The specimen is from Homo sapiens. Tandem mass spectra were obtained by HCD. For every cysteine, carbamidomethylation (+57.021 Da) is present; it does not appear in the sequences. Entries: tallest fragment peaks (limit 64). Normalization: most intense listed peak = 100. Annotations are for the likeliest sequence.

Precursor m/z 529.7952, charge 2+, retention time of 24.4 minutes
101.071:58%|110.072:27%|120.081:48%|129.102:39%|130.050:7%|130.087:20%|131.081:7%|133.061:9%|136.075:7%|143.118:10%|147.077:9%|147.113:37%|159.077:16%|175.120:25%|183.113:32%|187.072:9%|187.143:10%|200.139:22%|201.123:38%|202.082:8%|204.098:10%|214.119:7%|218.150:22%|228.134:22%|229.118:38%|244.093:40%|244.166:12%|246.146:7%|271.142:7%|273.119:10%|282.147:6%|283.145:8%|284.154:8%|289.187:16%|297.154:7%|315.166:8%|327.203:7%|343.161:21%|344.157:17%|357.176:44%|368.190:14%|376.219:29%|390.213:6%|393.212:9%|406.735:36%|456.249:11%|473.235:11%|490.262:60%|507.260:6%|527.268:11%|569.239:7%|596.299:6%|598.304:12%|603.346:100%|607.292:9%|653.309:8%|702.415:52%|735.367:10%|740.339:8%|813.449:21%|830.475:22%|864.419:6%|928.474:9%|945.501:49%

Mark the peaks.
imm Q: 101.071
y1-H2O+: 129.102
y1-NH3+: 130.087
int(SA-CO): 131.081
y1+: 147.113
int(SA): 159.077
y2-H2O+: 200.139
a2+: 201.123
int(NS): 202.082
y2+: 218.150
int(QV): 228.134
b2+: 229.118
int(DQ): 244.093
int(NSA): 273.119
y3+: 289.187
int(INS-H2O): 297.154
int(INS): 315.166
int(VIN): 327.203
int(DQV): 343.161
int(NSAA): 344.157
b3+: 357.176
y4+: 376.219
y8-H2O++: 406.735
b4+: 456.249
y5-NH3+: 473.235
y5+: 490.262
y6+: 603.346
y7+: 702.415
y8-NH3+: 813.449
y8+: 830.475
y9-NH3+: 928.474
y9+: 945.501

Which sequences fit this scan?
IDQVINSAAK (99%)